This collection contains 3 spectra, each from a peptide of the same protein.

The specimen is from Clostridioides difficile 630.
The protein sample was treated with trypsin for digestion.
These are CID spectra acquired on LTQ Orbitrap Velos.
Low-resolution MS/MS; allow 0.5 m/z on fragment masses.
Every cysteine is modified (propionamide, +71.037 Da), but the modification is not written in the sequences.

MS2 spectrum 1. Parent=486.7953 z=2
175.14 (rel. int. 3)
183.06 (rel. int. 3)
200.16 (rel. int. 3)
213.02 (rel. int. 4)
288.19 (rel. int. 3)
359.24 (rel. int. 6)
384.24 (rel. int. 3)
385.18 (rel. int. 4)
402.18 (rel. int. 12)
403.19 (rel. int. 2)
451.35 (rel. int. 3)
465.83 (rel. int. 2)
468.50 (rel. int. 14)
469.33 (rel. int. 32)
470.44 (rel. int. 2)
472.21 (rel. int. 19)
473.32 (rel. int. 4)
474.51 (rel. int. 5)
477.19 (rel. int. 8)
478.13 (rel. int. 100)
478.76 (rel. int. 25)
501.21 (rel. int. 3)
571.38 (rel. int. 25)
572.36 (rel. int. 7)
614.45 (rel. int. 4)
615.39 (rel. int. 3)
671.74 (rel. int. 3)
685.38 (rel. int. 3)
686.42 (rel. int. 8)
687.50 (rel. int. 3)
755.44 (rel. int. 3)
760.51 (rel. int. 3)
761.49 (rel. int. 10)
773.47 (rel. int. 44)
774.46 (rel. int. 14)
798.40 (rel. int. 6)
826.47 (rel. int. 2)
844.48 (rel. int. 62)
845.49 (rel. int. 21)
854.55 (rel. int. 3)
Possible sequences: {"KASDVLAIR": "99%"}
Ion assignments: 175.14 is y1, 183.06 is b2-17, 200.16 is b2, 288.19 is y2, 359.24 is y3, 384.24 is b4-18, 385.18 is b4-17, 402.18 is b4, 403.19 is b4 13C, 472.21 is y4, 478.13 is precursor-18^2, 478.76 is precursor-17^2, 501.21 is b5, 571.38 is y5, 572.36 is y5 13C, 614.45 is b6, 685.38 is b7, 686.42 is y6, 687.50 is y6 13C, 755.44 is y7-18, 773.47 is y7, 774.46 is y7 13C, 798.40 is b8, 826.47 is y8-18, 844.48 is y8, 845.49 is y8 13C

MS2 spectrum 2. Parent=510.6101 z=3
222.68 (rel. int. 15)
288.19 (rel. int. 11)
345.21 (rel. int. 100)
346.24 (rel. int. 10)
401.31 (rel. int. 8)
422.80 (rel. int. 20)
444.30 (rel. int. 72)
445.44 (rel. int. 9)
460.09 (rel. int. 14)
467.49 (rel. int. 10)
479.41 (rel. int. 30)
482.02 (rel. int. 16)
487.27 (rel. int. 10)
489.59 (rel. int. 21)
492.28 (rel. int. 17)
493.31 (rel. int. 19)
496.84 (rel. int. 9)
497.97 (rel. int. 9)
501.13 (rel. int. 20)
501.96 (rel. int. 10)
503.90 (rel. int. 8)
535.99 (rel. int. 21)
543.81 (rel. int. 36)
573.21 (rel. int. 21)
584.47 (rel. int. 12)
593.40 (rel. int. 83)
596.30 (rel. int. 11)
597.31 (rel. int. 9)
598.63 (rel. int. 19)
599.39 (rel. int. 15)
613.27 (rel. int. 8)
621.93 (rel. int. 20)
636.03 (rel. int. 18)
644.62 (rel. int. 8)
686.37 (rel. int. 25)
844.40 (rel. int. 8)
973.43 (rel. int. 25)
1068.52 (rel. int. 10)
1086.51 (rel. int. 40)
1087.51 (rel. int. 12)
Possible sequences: {"SGDSILIDDGLVGLR": "99%"}
Ion assignments: 222.68 is y4^2, 288.19 is y2, 345.21 is y3, 401.31 is b8^2, 422.80 is y8^2, 444.30 is y4, 445.44 is y4 13C, 460.09 is b5, 479.41 is y9^2, 487.27 is b10^2, 535.99 is y10^2, 543.81 is b11^2, 573.21 is b6, 584.47 is b12-18^2, 593.40 is b12^2, 596.30 is y6-18, 621.93 is b13^2, 636.03 is y12^2, 686.37 is b7, 844.40 is y8, 973.43 is b10, 1068.52 is b11-18, 1086.51 is b11, 1087.51 is b11 13C

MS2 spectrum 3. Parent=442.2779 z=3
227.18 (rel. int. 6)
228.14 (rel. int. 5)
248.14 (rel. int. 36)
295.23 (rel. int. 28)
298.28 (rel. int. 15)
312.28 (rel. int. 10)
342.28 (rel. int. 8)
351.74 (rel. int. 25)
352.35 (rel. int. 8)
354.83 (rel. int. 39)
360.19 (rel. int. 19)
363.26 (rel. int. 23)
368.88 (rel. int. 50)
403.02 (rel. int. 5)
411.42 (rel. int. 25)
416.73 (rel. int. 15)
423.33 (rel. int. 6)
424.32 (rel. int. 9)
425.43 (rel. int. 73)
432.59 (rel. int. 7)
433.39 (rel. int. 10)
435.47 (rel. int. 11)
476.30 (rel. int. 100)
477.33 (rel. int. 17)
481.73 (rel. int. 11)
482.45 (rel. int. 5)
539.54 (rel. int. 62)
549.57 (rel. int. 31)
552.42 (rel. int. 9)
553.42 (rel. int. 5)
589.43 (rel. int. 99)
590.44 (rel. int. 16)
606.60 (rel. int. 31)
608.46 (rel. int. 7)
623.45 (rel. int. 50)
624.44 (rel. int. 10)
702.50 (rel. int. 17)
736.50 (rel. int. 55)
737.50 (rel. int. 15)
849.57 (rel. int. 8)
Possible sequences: {"LNKPVAILLDTK": "99%"}
Ion assignments: 227.18 is b4^2, 248.14 is y2, 295.23 is y5^2, 312.28 is b6^2, 351.74 is y6^2, 363.26 is y3, 368.88 is b7^2, 425.43 is b8^2, 476.30 is y4, 477.33 is y4 13C, 481.73 is b9^2, 539.54 is b10^2, 549.57 is y10^2, 552.42 is b5, 589.43 is y5, 590.44 is y5 13C, 606.60 is y11^2, 623.45 is b6, 624.44 is b6 13C, 702.50 is y6, 736.50 is b7, 737.50 is b7 13C, 849.57 is b8

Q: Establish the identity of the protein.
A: Pyruvate kinase (pyk, Q180P2).

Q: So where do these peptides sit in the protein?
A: LNKPVAILLDTK (61-72), SGDSILIDDGLVGLR (121-135), KASDVLAIR (198-206).

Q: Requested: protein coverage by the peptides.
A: 36 of 586 residues covered (6%).